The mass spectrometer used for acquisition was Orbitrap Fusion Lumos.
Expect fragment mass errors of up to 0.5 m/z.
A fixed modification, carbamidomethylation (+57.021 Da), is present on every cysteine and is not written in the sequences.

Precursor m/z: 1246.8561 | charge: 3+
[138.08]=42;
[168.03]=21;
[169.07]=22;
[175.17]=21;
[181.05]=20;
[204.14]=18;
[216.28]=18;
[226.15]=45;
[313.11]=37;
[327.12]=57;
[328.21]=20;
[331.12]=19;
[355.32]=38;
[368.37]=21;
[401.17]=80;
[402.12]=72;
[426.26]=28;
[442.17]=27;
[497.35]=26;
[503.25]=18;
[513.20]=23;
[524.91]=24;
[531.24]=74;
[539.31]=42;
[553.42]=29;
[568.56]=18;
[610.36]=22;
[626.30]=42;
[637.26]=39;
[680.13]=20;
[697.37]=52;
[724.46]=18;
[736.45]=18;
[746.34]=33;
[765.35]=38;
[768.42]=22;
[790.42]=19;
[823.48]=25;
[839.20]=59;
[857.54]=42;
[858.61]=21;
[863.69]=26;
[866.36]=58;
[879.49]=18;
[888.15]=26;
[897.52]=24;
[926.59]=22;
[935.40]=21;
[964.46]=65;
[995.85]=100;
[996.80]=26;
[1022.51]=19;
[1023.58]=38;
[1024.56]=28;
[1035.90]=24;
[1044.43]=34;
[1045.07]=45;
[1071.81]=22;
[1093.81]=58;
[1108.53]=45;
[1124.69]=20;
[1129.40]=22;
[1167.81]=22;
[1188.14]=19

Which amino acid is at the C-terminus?
The residue is arginine (R).

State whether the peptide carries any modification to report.
Yes - phosphorylation on S31 and phosphorylation on S32.

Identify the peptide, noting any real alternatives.
DSQAEPTQPEQAAEAPAEGGPQTNQLETGAS[Phospho]S[Phospho]PER (0.98)

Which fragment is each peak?
y3 401.17; b5 531.24; y8 964.46; y20 2+ 1093.81; y8-H3PO4 866.36; y19 2+ 1045.07; y10-H3PO4 1108.53; b8 857.54; y5-H3PO4 637.26; y7-H3PO4 765.35; y15 2+ 888.15; b5-H2O 513.20; b6-H2O 610.36; y21 2+ 1129.40; y1 175.17; y5 2+ 368.37; b8 M+1 858.61; b21-H2O 2+ 1022.51; b3 331.12; y14-H3PO4 2+ 790.42; a5 503.25